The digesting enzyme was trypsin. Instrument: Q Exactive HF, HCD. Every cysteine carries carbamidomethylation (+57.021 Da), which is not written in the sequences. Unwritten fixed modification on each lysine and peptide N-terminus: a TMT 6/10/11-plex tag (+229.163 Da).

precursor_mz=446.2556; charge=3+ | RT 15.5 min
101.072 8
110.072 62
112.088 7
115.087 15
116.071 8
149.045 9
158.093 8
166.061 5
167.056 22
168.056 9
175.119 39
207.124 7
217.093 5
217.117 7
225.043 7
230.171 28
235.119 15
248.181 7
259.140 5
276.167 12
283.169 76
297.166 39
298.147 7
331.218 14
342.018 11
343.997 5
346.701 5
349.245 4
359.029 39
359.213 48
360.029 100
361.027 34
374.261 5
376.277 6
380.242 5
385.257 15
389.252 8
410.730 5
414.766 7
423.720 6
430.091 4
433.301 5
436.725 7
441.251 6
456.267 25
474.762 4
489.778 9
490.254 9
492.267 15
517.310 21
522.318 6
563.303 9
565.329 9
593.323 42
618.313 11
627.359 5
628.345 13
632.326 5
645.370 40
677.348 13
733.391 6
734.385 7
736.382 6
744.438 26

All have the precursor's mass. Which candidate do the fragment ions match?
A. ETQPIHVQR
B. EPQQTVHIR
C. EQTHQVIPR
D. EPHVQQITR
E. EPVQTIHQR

Candidate D. Matched ions (b and y): 3 for A, 5 for B, 4 for C, 15 for D and 5 for E.

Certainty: firm, 99%
Matched peaks: y1 175.119, y2 276.167, y3 389.252, y4 517.310, y5 645.370, y6 744.438, y7(2+) 441.251, y8(2+) 489.778, b1 359.213, b2 456.267, b3 593.323, b3(2+) 297.166, b4(2+) 346.701, b5(2+) 410.730, b6(2+) 474.762, y1-NH3 158.093, y2-NH3 259.140, y5-H2O 627.359, y5-NH3 628.345, a1 331.218, a3 565.329, PH-CO internal 207.124, PH internal 235.119, imm. Q 101.072, imm. H 110.072, imm. R-NH3 112.088, cleaved tag 230.171